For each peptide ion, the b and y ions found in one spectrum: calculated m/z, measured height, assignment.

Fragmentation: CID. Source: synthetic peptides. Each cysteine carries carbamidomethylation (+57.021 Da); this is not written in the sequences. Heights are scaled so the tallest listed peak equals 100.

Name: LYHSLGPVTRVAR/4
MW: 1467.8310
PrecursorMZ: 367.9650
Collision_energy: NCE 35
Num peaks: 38
173.116 2 y3^2
175.119 1 y1
201.463 1 y5^3
207.610 1 b3^2
234.485 1 y6^3
246.156 1 y2
251.126 1 b4^2
251.166 1 y4^2
266.836 23 y7^3
277.155 1 b2
285.843 11 y8^3
301.690 8 y5^2
307.668 2 b5^2
323.538 1 y9^3
336.179 2 b6^2
345.224 1 y3
351.224 12 y6^2
352.549 2 y10^3
375.545 1 b10^3
384.706 1 b7^2
398.235 12 y11^3
399.751 25 y7^2
408.568 1 b11^3
414.214 3 b3
428.262 35 y8^2
432.247 1 b12^3
434.240 1 b8^2
452.590 100 y12^3
484.764 4 b9^2
484.804 4 y9^2
501.246 3 b4
501.326 3 y4
528.320 7 y10^2
562.814 1 b10^2
602.373 1 y5
614.330 1 b5
671.351 3 b6
855.516 1 y8

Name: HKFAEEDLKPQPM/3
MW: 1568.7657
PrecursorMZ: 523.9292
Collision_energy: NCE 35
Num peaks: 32
150.058 1 y1
207.118 1 b3^2
247.111 31 y2
266.161 1 b2
300.662 1 y5^2
307.158 2 b5^2
357.204 1 y6^2
371.680 4 b6^2
375.170 1 y3
413.230 1 b3
414.718 1 y7^2
429.193 12 b7^2
472.222 5 y4
479.239 1 y8^2
484.267 1 b4
485.735 8 b8^2
549.783 5 b9^2
579.279 1 y10^2
598.309 6 b10^2
600.317 7 y5
613.309 3 b5
662.338 100 b11^2
710.865 1 b12^2
713.401 6 y6
716.861 2 y12^2
742.352 2 b6
828.428 7 y7
857.379 2 b7
957.471 2 y8
970.463 4 b8
1098.558 1 b9
1195.611 1 b10

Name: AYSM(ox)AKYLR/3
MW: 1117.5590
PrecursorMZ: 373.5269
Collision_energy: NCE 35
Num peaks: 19
175.119 1 y1
226.137 1 y3^2
235.108 8 b2
288.203 1 y2
290.184 1 y4^2
322.140 1 b3
325.703 1 y5^2
334.657 1 b6^2
399.221 1 y6^2
416.189 1 b7^2
442.737 100 y7^2
451.266 1 y3
469.175 1 b4
472.731 1 b8^2
524.268 11 y8^2
540.212 1 b5
579.361 1 y4
650.398 1 y5
668.307 1 b6

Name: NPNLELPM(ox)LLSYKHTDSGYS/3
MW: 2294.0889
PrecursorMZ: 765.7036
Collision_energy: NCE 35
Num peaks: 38
269.113 2 y2
326.135 5 y3
326.146 5 b3
383.654 1 y7^2
413.167 3 y4
439.230 11 b4
528.194 2 y5
529.233 3 y9^2
568.273 6 b5
572.749 4 y10^2
629.241 8 y6
629.291 8 y11^2
681.357 9 b6
685.833 8 y12^2
759.351 4 y13^2
778.409 1 b7
807.877 51 y14^2
833.935 3 b14^2
864.419 39 y15^2
884.459 4 b15^2
894.395 5 y8
925.445 6 b8
928.940 100 y16^2
941.972 5 b16^2
985.482 93 y17^2
985.488 93 b17^2
1013.999 3 b18^2
1038.529 8 b9
1042.504 32 y18^2
1057.458 4 y9
1095.530 4 b19^2
1144.491 10 y10
1151.613 2 b10
1238.645 1 b11
1257.575 2 y11
1401.708 1 b12
1529.803 1 b13
1614.747 1 y14

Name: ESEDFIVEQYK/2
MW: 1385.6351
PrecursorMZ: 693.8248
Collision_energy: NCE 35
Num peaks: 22
217.082 1 b2
310.176 8 y2
346.124 1 b3
390.219 1 y6^2
438.235 11 y3
461.151 3 b4
521.266 1 y8^2
567.277 62 y4
585.787 1 y9^2
608.220 6 b5
629.304 2 y10^2
666.346 100 y5
721.304 10 b6
779.430 47 y6
820.372 11 b7
926.498 14 y7
949.415 4 b8
1041.525 9 y8
1077.474 3 b9
1170.568 4 y9
1240.537 4 b10
1257.600 1 y10

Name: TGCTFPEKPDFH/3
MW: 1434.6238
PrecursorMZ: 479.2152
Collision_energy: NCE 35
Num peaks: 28
156.077 1 y1
159.076 5 b2
258.116 1 y4^2
303.145 5 y2
319.107 4 b3
322.164 1 y5^2
386.685 1 y6^2
418.172 1 y3
420.155 3 b4
435.211 31 y7^2
461.210 14 b8^2
508.745 10 y8^2
515.225 7 y4
559.269 37 y9^2
567.223 8 b5
567.250 8 b10^2
639.285 100 y10^2
643.320 1 y5
664.276 1 b6
667.795 41 y11^2
772.362 1 y6
793.319 1 b7
869.415 6 y7
921.413 1 b8
1016.484 1 y8
1018.466 1 b9
1117.531 1 y9
1133.493 1 b10

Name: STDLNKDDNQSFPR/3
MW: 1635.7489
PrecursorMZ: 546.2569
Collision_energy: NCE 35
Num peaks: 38
175.119 2 y1
189.087 11 b2
210.124 1 y3^2
253.640 1 y4^2
272.172 11 y2
304.114 9 b3
317.669 4 y5^2
330.172 1 b6^2
374.690 3 y6^2
387.685 1 b7^2
417.198 7 b4
419.240 25 y3
432.204 2 y7^2
445.199 3 b8^2
489.717 2 y8^2
502.220 11 b9^2
506.272 59 y4
531.241 10 b5
553.765 3 y9^2
566.249 25 b10^2
609.765 12 b11^2
610.786 31 y10^2
634.331 9 y5
659.336 4 b6
667.328 28 y11^2
683.299 3 b12^2
724.842 100 y12^2
731.826 1 b13^2
748.374 3 y6
774.363 3 b7
775.366 3 y13^2
863.401 1 y7
889.390 3 b8
978.428 1 y8
1003.433 3 b9
1106.522 1 y9
1131.491 1 b10
1218.523 1 b11

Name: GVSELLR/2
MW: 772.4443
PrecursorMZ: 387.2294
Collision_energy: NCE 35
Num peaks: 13
157.097 24 b2
175.119 7 y1
244.129 5 b3
288.203 11 y2
309.184 19 y5^2
358.719 2 y6^2
373.172 3 b4
401.287 10 y3
486.256 6 b5
530.330 8 y4
599.340 7 b6
617.362 100 y5
716.430 1 y6

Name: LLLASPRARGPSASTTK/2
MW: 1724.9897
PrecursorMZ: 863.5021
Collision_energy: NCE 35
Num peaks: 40
248.160 1 y2
340.259 9 b3
349.208 4 y3
411.297 3 b4
436.240 4 y4
488.265 1 y10^2
498.329 3 b5
507.277 6 y5
518.325 2 b10^2
566.315 5 y11^2
594.309 5 y6
595.381 2 b6
610.367 6 b12^2
614.841 17 y12^2
645.886 5 b13^2
658.357 6 y13^2
689.402 8 b14^2
691.362 18 y7
693.876 11 y14^2
739.926 20 b15^2
748.384 56 y8
750.418 14 y15^2
751.482 17 b7
790.449 100 b16^2
806.960 7 y16^2
822.520 18 b8
904.485 6 y9
975.522 24 y10
978.621 22 b9
1035.642 9 b10
1131.623 2 y11
1132.695 1 b11
1219.727 2 b12
1228.676 4 y12
1290.764 3 b13
1315.708 2 y13
1386.745 1 y14
1478.844 1 b15
1499.829 1 y15
1579.891 1 b16

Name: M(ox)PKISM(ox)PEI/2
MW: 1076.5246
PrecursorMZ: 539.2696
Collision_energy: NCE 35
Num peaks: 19
245.095 2 b2
261.145 1 y2
287.157 1 b5^2
358.197 38 y3
360.675 1 b6^2
373.190 1 b3
409.201 3 b7^2
465.752 1 y8^2
473.722 100 b8^2
486.274 3 b4
505.233 3 y4
573.307 2 b5
592.265 1 y5
705.349 1 y6
720.342 47 b6
817.395 1 b7
833.444 2 y7
930.496 1 y8
946.437 4 b8

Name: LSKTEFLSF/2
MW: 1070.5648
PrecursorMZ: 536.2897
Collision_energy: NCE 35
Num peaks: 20
166.086 23 y1
201.123 12 b2
253.118 73 y2
280.158 1 b5^2
329.218 5 b3
366.202 10 y3
410.234 4 b7^2
430.266 6 b4
436.232 4 y7^2
453.750 26 b8^2
479.748 1 y8^2
513.271 25 y4
559.309 25 b5
642.313 3 y5
706.377 25 b6
743.361 8 y6
819.461 100 b7
871.456 27 y7
906.493 56 b8
958.488 11 y8